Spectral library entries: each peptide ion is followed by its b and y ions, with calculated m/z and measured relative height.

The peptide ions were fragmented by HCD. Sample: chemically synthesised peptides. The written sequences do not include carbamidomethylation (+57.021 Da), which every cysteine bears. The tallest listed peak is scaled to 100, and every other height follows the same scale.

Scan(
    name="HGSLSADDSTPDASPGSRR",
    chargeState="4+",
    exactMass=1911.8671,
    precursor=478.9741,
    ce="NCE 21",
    mz=np.array([175.12, 314.83, 334.65, 348.51, 365.70, 392.17, 395.20, 423.21, 435.68, 454.21, 471.74, 482.24, 522.27, 553.27, 565.78, 623.29, 668.30, 680.81, 716.33, 783.33, 870.36, 971.41]),
    rel_int=np.array([1, 23, 3, 3, 7, 1, 4, 4, 3, 4, 100, 5, 10, 8, 13, 9, 5, 6, 1, 6, 4, 3]),
    label=["y1", "y9^3", "b7^2", "y10^3", "y7^2", "b8^2", "b4", "y8^2", "b9^2", "y13^3", "y9^2", "b5", "y10^2", "b6", "y11^2", "y12^2", "b7", "y13^2", "y14^2", "b8", "b9", "b10"]
)

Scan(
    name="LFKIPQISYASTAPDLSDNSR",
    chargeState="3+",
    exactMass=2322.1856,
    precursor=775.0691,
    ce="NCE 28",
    mz=np.array([175.12, 261.16, 262.15, 346.17, 376.19, 389.25, 420.77, 452.21, 464.29, 487.73, 491.22, 502.34, 545.82, 578.25, 581.34, 624.85, 675.38, 691.34, 710.90, 727.45, 806.36, 840.53, 903.42, 911.43, 927.57, 974.45, 1032.02, 1075.50, 1090.63, 1161.67, 1162.53, 1233.57, 1248.70, 1349.75, 1396.63, 1420.78, 1483.67]),
    rel_int=np.array([2, 3, 1, 1, 7, 4, 1, 30, 2, 4, 3, 13, 2, 11, 4, 1, 1, 18, 1, 4, 10, 4, 100, 1, 3, 13, 1, 7, 2, 3, 10, 5, 1, 1, 1, 2, 2]),
    label=["y1", "b2", "y2", "y6^2", "y3", "b3", "b7^2", "y8^2", "b8^2", "y9^2", "y4", "b4", "b9^2", "y5", "b10^2", "b11^2", "b12^2", "y6", "b13^2", "b6", "y7", "b7", "y8", "y17^2", "b8", "y9", "y19^2", "y10", "b9", "b10", "y11", "y12", "b11", "b12", "y13", "b13", "y14"]
)

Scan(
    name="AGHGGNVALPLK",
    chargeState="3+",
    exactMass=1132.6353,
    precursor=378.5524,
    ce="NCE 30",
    mz=np.array([147.11, 179.13, 235.67, 247.61, 260.20, 266.12, 297.14, 323.15, 332.66, 357.25, 380.17, 470.33, 494.21, 541.37, 593.28, 640.44, 664.32, 777.40]),
    rel_int=np.array([26, 7, 3, 2, 16, 6, 7, 2, 3, 100, 3, 50, 49, 32, 46, 1, 20, 2]),
    label=["y1", "y3^2", "y4^2", "b6^2", "y2", "b3", "b7^2", "b4", "b8^2", "y3", "b5", "y4", "b6", "y5", "b7", "y6", "b8", "b9"]
)

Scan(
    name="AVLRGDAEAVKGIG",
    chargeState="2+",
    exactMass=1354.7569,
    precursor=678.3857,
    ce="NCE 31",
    mz=np.array([171.11, 189.12, 246.14, 284.20, 374.24, 406.72, 440.30, 442.24, 473.31, 491.77, 544.35, 555.82, 584.33, 612.35, 640.87, 683.38, 744.43, 812.43, 883.46, 982.53, 1110.63, 1167.65]),
    rel_int=np.array([8, 2, 2, 1, 37, 4, 3, 9, 4, 3, 2, 5, 90, 9, 37, 3, 1, 18, 46, 100, 9, 1]),
    label=["b2", "y2", "y3", "b3", "y4", "b8^2", "b4", "b9^2", "y5", "b10^2", "y6", "b11^2", "b12^2", "b6", "b13^2", "b7", "y8", "b8", "b9", "b10", "b11", "b12"]
)

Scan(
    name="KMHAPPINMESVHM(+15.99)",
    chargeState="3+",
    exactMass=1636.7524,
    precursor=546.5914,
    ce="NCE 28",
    mz=np.array([166.05, 260.14, 283.15, 303.11, 331.68, 375.15, 388.22, 397.20, 402.18, 432.17, 445.24, 468.24, 489.21, 510.76, 537.24, 565.29, 575.28, 585.77, 618.26, 618.80, 621.29, 749.30, 775.43, 863.34, 889.47, 976.42, 1073.48]),
    rel_int=np.array([40, 2, 35, 32, 100, 8, 47, 9, 4, 9, 45, 31, 32, 14, 10, 14, 10, 30, 41, 3, 4, 34, 21, 50, 13, 5, 4]),
    label=["y1", "b2", "b5^2", "y2", "b6^2", "y6^2", "b7^2", "b3", "y3", "y7^2", "b8^2", "b4", "y4", "b9^2", "y9^2", "b5", "b10^2", "y10^2", "y5", "b11^2", "y11^2", "y6", "b7", "y7", "b8", "y8", "y9"]
)

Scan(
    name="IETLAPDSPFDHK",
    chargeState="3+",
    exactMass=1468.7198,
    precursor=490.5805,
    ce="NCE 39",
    mz=np.array([147.11, 243.13, 284.17, 322.16, 344.18, 365.68, 399.20, 457.27, 471.72, 507.24, 546.27, 643.32, 730.35, 845.38, 942.43, 1013.47]),
    rel_int=np.array([45, 56, 100, 12, 29, 5, 25, 5, 32, 6, 16, 55, 54, 21, 55, 14]),
    label=["y1", "b2", "y2", "y5^2", "b3", "y6^2", "y3", "b4", "y8^2", "y9^2", "y4", "y5", "y6", "y7", "y8", "y9"]
)

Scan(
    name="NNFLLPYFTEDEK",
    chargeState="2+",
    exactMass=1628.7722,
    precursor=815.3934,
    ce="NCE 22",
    mz=np.array([147.11, 229.09, 276.16, 376.16, 391.18, 489.25, 514.73, 520.22, 571.27, 602.33, 621.27, 699.38, 701.35, 758.37, 768.34, 862.45, 931.40, 1009.51, 1028.46, 1110.56, 1141.54, 1239.60, 1254.63, 1354.63, 1401.69]),
    rel_int=np.array([1, 19, 1, 37, 1, 33, 1, 1, 1, 22, 2, 1, 1, 1, 2, 1, 2, 1, 100, 1, 35, 1, 21, 1, 8]),
    label=["y1", "b2", "y2", "b3", "y3", "b4", "y8^2", "y4", "y9^2", "b5", "y5", "b6", "y11^2", "y12^2", "y6", "b7", "y7", "b8", "y8", "b9", "y9", "b10", "y10", "b11", "y11"]
)